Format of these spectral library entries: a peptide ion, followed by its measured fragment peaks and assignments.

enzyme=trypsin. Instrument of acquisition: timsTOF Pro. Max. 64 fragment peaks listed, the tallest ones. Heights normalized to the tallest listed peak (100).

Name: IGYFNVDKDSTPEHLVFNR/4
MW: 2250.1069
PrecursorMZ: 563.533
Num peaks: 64
436.2322 3 y(3)
482.2085 2
543.2684 3
549.3171 8
551.2867 2
559.5151 2
576.3226 2
578.3033 1
584.3745 1
586.3324 1
591.9728 5
595.3035 2
595.3210 2
595.3335 2
600.8152 2
620.3261 3
628.8085 1
629.3275 1
645.3484 2
657.8156 3
657.8428 2
662.3981 6
669.3234 2 b(12)²⁺
688.6784 1
693.8618 2
702.3680 2
706.4349 9
712.3813 1
726.8414 1
740.3642 1
779.8934 2
782.3512 3
790.4659 1
799.4579 8
805.4562 3
829.4417 2
875.3471 2
908.4540 1 b(16)²⁺
960.5072 2
968.4030 2
982.4692 2
1011.5344 13 y(8)
1011.5406 5
1110.6366 12
1127.4982 2
1239.6875 5
1442.7504 6 y(12)
1476.6309 2
1558.7562 5
1656.8467 8 y(14)
1673.8879 2
1753.8516 6 y(15)-NH3
1770.8823 17 y(15)
1770.8949 6
1899.9182 5 y(16)-H2O
1917.9497 20 y(16)
1918.8992 3
2081.0095 32 y(17)
2101.9954 4
2120.0344 9 y(18)-H2O
2138.0344 100 y(18)
2138.0701 2
2251.1262 11 parent
2251.1343 12
Reliability: 0.98